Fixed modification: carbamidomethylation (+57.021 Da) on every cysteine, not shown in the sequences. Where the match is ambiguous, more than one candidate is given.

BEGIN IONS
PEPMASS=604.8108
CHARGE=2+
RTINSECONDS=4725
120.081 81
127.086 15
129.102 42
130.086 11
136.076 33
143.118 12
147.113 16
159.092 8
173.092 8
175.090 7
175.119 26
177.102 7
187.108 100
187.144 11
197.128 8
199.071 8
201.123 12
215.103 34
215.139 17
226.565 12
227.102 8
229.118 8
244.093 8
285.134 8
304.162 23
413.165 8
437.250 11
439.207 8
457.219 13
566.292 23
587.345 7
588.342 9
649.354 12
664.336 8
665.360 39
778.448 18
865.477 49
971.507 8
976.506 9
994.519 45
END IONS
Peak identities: y1 (175.119); y3 (437.250); y4 (566.292); y5 (665.360); y6 (778.448); y7 (865.477); y8 (994.519); b2 (215.103); y8-H2O (976.506); b4-H2O (413.165); a2 (187.108); internal SL (201.123); internal VE (229.118); imm(Y) (136.076)
Shortlist: {"DVESLVEYVR": "very high"}
Calculated monoisotopic mass: 1207.6085 Da
Mass error: -1.2 ppm
Matched intensity: 52%
Backbone bonds with an ion: 7 of 9
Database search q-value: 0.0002
Taxon: Fervidobacterium pennivorans

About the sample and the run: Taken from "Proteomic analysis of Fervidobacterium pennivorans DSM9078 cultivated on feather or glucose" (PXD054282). The specimen is from Fervidobacterium pennivorans DSM 9078. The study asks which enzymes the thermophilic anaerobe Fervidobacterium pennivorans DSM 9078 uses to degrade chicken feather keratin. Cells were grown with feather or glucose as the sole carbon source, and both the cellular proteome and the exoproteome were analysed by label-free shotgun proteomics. Conditions of this sample: strain: DSM 9078; genome: CP003260. Digested with trypsin. Spectra from Orbitrap Exploris 480.